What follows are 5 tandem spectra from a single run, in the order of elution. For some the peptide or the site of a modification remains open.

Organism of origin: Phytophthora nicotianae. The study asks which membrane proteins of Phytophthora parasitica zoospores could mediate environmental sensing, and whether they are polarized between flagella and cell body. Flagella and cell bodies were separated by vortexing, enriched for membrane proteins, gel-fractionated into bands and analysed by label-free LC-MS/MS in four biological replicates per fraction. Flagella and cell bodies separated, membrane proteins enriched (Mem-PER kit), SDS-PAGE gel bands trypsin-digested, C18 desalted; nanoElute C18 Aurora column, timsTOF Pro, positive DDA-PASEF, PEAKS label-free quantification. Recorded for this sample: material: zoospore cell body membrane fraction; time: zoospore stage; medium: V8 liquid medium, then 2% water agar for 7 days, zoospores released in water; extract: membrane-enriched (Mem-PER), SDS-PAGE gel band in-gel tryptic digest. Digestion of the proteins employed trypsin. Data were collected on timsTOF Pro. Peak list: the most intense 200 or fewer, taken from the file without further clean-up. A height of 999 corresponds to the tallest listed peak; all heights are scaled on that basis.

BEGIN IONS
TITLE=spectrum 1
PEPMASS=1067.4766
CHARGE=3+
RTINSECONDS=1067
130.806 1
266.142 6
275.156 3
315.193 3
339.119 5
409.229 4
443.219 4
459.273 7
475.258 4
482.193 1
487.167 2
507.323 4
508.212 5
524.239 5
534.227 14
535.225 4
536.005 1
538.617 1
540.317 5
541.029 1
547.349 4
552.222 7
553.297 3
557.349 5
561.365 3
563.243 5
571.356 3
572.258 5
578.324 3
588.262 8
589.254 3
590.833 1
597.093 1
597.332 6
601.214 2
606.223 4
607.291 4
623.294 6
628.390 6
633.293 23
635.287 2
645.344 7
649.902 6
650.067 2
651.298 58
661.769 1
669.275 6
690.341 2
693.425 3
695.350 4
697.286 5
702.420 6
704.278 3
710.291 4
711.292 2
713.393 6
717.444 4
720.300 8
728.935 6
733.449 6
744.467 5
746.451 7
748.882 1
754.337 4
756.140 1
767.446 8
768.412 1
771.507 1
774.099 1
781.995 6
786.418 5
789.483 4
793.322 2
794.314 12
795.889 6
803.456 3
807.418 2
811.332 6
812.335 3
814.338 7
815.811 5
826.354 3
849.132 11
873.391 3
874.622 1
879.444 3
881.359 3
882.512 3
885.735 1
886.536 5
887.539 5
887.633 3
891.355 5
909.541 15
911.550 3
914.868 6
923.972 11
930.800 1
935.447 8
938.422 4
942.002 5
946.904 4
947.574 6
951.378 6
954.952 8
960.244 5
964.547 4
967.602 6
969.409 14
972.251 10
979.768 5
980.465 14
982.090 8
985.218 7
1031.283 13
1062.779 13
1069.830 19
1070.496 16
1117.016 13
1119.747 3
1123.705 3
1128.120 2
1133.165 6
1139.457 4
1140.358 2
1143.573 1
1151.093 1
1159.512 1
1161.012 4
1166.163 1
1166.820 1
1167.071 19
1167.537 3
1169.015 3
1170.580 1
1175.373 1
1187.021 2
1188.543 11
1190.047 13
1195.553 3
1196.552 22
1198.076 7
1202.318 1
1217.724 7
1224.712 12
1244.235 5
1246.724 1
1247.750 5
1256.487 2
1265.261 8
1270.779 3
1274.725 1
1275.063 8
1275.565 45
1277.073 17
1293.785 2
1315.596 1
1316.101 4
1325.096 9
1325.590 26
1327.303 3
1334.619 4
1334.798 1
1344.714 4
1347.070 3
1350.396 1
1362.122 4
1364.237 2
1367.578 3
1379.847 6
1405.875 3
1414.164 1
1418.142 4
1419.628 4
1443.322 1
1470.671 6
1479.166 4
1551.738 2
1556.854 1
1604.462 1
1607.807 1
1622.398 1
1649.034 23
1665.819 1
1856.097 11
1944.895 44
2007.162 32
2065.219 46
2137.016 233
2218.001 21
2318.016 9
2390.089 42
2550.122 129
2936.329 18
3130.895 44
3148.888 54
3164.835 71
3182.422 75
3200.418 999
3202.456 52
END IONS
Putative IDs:
#1 TYTDAVC(+57.02)GTGETPTTVTASQGTNHAC(+57.02)AAD(+14.02)TK, 20%
#2 TYTDAVC(+57.02)GTGE(+14.02)TPTTVTASQGTNHAC(+57.02)AADTK, 10%
#3 something unlisted, 70%
The doubt is over which residue is modified.
Neutral mass: 3199.408 Da
Fragment ions, assuming the first: 633.293 (b6-H2O) | 635.287 (y12-H2O++) | 651.298 (b6) | 793.322 (b7-H2O) | 811.332 (b7) | 812.335 (b7 isotope) | 951.378 (b9-H2O) | 969.409 (b9) | 1159.512 (y11) | 1195.553 (y24++) | 1275.565 (y25++) | 1316.101 (y26-H2O++) | 1325.096 (y26++) | 1325.590 (y26++ isotope) | 1418.142 (y28++) | 1944.895 (y19) | 2390.089 (y24) | 2550.122 (y25) | 2936.329 (y29) | 3200.418 (precursor)

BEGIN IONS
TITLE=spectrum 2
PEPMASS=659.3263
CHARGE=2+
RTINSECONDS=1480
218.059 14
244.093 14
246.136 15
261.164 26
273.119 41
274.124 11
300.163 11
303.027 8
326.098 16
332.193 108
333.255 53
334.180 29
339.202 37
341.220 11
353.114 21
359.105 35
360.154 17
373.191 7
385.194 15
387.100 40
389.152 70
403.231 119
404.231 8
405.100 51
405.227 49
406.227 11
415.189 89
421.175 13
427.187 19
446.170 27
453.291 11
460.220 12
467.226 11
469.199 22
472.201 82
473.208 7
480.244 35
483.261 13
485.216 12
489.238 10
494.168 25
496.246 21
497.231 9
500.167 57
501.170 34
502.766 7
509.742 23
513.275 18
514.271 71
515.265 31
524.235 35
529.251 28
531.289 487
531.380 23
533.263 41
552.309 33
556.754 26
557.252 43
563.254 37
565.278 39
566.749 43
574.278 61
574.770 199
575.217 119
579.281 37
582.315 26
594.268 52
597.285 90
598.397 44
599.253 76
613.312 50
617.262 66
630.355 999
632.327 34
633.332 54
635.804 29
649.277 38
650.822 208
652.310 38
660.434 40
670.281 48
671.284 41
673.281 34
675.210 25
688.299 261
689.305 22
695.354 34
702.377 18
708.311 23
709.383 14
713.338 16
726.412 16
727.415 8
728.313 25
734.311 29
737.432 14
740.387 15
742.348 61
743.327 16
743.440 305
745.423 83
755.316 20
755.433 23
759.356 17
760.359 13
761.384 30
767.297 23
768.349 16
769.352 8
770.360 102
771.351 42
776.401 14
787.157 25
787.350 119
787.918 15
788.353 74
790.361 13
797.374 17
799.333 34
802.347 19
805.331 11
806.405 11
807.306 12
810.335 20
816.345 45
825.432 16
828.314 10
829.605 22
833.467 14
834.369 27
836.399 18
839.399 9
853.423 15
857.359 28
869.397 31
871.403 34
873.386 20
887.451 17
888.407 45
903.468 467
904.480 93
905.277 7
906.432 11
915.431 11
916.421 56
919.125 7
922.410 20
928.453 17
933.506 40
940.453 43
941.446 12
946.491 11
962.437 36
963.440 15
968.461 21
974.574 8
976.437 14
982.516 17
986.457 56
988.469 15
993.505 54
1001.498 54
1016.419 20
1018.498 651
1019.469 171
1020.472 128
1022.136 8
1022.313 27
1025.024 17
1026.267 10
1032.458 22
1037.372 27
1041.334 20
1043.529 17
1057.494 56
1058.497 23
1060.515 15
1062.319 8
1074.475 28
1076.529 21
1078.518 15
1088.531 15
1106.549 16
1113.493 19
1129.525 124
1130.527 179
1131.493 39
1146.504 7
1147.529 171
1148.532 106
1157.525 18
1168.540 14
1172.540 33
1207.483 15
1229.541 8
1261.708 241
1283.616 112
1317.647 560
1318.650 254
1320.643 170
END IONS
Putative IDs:
#1 GLQ(+0.98)DC(+57.02)IVQAANK, 98%
Cleavages seen: 9 of 11
Neutral mass: 1316.638 Da
Fragment ions: 274.124 (C(+57.02)I internal) | 332.193 (y3) | 341.220 (IVQ internal) | 373.191 (C(+57.02)IV internal) | 389.152 (DC(+57.02)I internal) | 403.231 (y4) | 404.231 (y4 isotope) | 415.189 (b4) | 514.271 (y5-NH3) | 531.289 (y5) | 565.278 (y10-H2O++) | 574.278 (y10++) | 575.217 (b5) | 630.355 (y6) | 650.822 (precursor-NH3++) | 670.281 (b6-H2O) | 671.284 (b6-H2O isotope) | 688.299 (b6) | 689.305 (b6 isotope) | 726.412 (y7-NH3) | 727.415 (y7-NH3 isotope) | 743.440 (y7) | 787.350 (b7) | 788.353 (b7 isotope) | 903.468 (y8) | 915.431 (b8) | 968.461 (b9-H2O) | 986.457 (b9) | 1018.498 (y9) | 1057.494 (b10) | 1058.497 (b10 isotope) | 1129.525 (y10-H2O) | 1130.527 (y10-NH3) | 1147.529 (y10) | 1148.532 (y10 isotope) | 1317.647 (precursor) | 1318.650 (precursor isotope)

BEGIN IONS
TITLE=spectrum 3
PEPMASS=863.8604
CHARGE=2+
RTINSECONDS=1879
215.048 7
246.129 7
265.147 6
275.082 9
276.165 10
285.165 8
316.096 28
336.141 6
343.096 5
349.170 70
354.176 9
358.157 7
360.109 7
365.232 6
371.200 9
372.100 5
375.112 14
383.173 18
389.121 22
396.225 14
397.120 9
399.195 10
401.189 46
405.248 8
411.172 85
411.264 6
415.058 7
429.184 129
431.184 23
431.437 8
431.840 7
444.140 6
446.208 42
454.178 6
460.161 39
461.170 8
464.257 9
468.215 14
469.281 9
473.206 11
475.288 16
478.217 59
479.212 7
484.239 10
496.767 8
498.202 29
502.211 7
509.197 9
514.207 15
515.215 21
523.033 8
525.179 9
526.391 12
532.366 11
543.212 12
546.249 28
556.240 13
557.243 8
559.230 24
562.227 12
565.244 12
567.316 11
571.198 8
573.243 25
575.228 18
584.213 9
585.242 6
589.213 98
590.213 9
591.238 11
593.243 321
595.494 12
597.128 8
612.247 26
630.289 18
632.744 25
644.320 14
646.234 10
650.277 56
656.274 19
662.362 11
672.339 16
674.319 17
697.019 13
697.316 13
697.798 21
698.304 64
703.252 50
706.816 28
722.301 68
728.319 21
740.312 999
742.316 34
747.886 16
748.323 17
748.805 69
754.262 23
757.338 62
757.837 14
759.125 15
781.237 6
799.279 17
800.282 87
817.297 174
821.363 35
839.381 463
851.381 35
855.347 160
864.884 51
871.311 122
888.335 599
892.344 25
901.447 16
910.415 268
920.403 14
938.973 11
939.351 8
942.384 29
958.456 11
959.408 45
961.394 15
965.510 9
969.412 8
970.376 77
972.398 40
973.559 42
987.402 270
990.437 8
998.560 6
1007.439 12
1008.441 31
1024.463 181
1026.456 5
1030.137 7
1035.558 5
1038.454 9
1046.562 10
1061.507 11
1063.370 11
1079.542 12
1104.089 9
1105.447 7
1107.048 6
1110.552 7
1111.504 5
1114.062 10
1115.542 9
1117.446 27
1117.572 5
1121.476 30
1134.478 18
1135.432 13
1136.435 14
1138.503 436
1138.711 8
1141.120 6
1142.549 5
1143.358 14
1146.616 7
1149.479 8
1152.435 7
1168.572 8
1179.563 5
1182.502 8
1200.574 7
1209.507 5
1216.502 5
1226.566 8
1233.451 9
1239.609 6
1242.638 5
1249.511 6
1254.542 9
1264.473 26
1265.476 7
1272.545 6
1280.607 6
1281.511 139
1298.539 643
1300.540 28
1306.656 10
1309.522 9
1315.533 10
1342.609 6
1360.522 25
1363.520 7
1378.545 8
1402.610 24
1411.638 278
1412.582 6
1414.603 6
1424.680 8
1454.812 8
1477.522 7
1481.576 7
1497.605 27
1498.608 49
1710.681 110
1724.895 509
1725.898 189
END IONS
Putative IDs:
#1 C(+39.99)ATLC(+57.02)NNAVFDEDSK, 70%
#2 something unlisted, 30%
Neutral mass: 1725.706 Da
Fragment ions: 215.048 (b2) | 275.082 (C(+57.02)N internal) | 316.096 (b3) | 349.170 (y3) | 401.189 (a4) | 411.172 (b4-H2O) | 429.184 (b4) | 446.208 (ATLC(+57.02) internal) | 460.161 (C(+57.02)NNA internal) | 478.217 (y4) | 502.211 (LC(+57.02)NN internal) | 571.198 (b5-H2O) | 575.228 (y5-H2O) | 589.213 (b5) | 590.213 (b5 isotope) | 593.243 (y5) | 697.316 (y12-H2O++) | 697.798 (y12-NH3++) | 703.252 (b6) | 722.301 (y6-H2O) | 740.312 (y6) | 748.323 (y13-NH3++) | 799.279 (b7-H2O) | 800.282 (b7-NH3) | 817.297 (b7) | 821.363 (y7-H2O) | 839.381 (y7) | 855.347 (precursor-NH3++) | 871.311 (b8-NH3) | 888.335 (b8) | 910.415 (y8) | 959.408 (a9) | 970.376 (b9-NH3) | 987.402 (b9) | 1007.439 (y9-NH3) | 1024.463 (y9) | 1117.446 (b10-NH3) | 1121.476 (y10-NH3) | 1134.478 (b10) | 1138.503 (y10) | 1249.511 (b11) | 1281.511 (y11-NH3) | 1298.539 (y11) | 1360.522 (b12-H2O) | 1378.545 (b12) | 1411.638 (y12)

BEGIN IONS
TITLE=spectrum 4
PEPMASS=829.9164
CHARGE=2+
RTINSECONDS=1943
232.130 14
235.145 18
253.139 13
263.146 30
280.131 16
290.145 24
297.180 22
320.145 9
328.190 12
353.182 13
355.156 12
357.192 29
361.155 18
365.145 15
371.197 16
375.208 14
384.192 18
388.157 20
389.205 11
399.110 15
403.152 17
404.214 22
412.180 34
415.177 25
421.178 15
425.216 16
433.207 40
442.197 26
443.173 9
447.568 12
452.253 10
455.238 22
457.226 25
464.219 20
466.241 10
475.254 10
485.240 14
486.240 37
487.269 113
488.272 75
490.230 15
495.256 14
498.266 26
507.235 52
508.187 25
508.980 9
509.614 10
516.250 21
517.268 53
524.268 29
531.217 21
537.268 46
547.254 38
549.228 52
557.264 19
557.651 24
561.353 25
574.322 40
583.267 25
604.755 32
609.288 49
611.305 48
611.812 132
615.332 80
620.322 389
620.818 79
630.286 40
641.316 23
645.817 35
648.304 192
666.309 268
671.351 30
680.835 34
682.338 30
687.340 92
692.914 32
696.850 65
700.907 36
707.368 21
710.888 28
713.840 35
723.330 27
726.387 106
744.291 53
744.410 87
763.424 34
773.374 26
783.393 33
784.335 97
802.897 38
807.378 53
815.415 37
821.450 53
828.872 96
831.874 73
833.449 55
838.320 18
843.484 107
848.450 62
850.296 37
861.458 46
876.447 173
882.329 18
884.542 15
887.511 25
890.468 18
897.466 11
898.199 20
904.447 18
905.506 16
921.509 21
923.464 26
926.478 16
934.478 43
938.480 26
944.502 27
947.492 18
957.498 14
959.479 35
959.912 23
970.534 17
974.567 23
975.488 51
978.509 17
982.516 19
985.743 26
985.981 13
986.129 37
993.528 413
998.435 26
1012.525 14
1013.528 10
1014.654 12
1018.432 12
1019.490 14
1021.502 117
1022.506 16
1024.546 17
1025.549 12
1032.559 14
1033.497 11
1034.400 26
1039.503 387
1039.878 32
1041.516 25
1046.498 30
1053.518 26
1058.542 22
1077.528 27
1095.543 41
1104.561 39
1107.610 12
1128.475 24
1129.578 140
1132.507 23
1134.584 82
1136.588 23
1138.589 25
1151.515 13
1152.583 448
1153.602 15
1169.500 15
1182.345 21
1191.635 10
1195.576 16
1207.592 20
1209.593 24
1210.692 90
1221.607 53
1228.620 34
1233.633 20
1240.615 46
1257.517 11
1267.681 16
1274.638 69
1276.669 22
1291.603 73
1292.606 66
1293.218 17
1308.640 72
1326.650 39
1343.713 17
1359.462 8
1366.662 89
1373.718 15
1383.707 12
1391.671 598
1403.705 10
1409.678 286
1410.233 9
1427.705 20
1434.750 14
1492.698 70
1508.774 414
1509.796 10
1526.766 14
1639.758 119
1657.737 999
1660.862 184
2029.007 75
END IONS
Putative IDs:
#1 VYGSGTTPLYLSSTVN, 90%
Cleavages seen: 8 of 15
Neutral mass: 1657.818 Da
Peptide ends: one end was not made by the enzyme
Fragment ions: 232.130 (y2) | 235.145 (a2) | 365.145 (YGSG internal) | 464.219 (b5) | 475.254 (TPLY internal) | 507.235 (y5) | 547.254 (b6-H2O) | 574.322 (PLYLS internal) | 620.322 (y6) | 648.304 (b7-H2O) | 666.309 (b7) | 783.393 (y7) | 848.450 (a9) | 876.447 (b9) | 993.528 (y9) | 1021.502 (b10-H2O) | 1022.506 (b10-H2O isotope) | 1039.503 (b10) | 1077.528 (y10-NH3) | 1134.584 (b11-H2O) | 1152.583 (b11) | 1221.607 (b12-H2O) | 1308.640 (b13-H2O) | 1326.650 (b13) | 1409.678 (b14-H2O) | 1427.705 (b14) | 1508.774 (b15-H2O) | 1526.766 (b15)

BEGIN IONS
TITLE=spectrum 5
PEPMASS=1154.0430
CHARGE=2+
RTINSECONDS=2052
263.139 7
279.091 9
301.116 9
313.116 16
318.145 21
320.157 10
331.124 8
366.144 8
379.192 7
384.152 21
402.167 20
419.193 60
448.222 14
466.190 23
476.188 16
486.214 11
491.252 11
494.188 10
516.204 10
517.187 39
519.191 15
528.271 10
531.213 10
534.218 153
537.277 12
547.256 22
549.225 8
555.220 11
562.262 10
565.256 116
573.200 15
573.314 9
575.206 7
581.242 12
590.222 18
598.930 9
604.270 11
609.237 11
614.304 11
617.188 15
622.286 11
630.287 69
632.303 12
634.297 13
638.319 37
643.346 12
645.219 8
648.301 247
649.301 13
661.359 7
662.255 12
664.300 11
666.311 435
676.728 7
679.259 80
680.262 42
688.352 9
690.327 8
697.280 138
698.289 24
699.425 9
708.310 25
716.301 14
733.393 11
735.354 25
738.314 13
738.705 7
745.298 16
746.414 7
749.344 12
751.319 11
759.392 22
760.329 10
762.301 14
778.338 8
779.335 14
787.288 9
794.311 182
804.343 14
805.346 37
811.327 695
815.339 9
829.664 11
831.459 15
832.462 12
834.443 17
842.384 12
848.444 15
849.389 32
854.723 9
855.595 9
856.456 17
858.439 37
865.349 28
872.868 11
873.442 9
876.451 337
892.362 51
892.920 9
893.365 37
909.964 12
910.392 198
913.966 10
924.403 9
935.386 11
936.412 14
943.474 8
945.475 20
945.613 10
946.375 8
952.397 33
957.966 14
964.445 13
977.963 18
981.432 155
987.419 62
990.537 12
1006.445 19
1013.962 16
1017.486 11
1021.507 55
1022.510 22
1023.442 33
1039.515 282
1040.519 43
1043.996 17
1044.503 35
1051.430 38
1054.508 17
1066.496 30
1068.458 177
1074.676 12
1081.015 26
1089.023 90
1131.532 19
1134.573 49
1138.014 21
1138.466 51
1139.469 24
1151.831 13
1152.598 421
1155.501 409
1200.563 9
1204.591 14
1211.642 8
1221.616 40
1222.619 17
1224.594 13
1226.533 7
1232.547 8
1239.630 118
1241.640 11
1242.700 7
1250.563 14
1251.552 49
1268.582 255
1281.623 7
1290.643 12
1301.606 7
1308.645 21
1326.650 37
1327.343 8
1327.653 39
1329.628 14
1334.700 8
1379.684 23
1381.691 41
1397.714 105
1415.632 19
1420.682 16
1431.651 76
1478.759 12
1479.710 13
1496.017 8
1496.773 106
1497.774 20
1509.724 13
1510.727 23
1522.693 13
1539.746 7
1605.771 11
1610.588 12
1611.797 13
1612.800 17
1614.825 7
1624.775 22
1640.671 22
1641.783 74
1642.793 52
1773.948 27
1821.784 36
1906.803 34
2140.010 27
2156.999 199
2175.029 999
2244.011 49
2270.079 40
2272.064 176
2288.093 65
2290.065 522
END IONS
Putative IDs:
#1 VYGSGTTPLYLSSAVNYDTNAN, 99%
Cleavages seen: 15 of 21
Source protein: Uncharacterized protein (AM587_10004340, A0A0W8CW84)
Organism: Phytophthora nicotianae
Neutral mass: 2306.071 Da
Peptide ends: one end was not made by the enzyme
Fragment ions: 263.139 (b2) | 301.116 (y3-NH3) | 313.116 (DTN-H2O internal) | 318.145 (y3) | 320.157 (b3) | 331.124 (DTN internal) | 402.167 (y4-NH3) | 419.193 (y4) | 448.222 (AVNY internal) | 494.188 (NYDT internal) | 516.204 (y5-H2O) | 517.187 (y5-NH3) | 534.218 (y5) | 547.256 (b6-H2O) | 565.256 (b6) | 638.319 (a7) | 648.301 (b7-H2O) | 649.301 (b7-H2O isotope) | 661.359 (PLYLSS internal) | 666.311 (b7) | 697.280 (y6) | 698.289 (y6 isotope) | 794.311 (y7-NH3) | 811.327 (y7) | 858.439 (b9-H2O) | 876.451 (b9) | 910.392 (y8) | 981.432 (y9) | 1021.507 (b10-H2O) | 1022.510 (b10-H2O isotope) | 1039.515 (b10) | 1040.519 (b10 isotope) | 1051.430 (y10-NH3) | 1068.458 (y10) | 1134.573 (b11-H2O) | 1138.466 (y11-NH3) | 1139.469 (y11-NH3 isotope) | 1211.642 (a12) | 1221.616 (b12-H2O) | 1222.619 (b12-H2O isotope) | 1239.630 (b12) | 1250.563 (y12-H2O) | 1251.552 (y12-NH3) | 1268.582 (y12) | 1308.645 (b13-H2O) | 1326.650 (b13) | 1327.653 (b13 isotope) | 1379.684 (b14-H2O) | 1397.714 (b14) | 1431.651 (y13) | 1478.759 (b15-H2O) | 1496.773 (b15) | 1497.774 (b15 isotope) | 1624.775 (y15-NH3) | 1641.783 (y15) | 1642.793 (y15 isotope) | 2156.999 (b21-H2O) | 2175.029 (b21)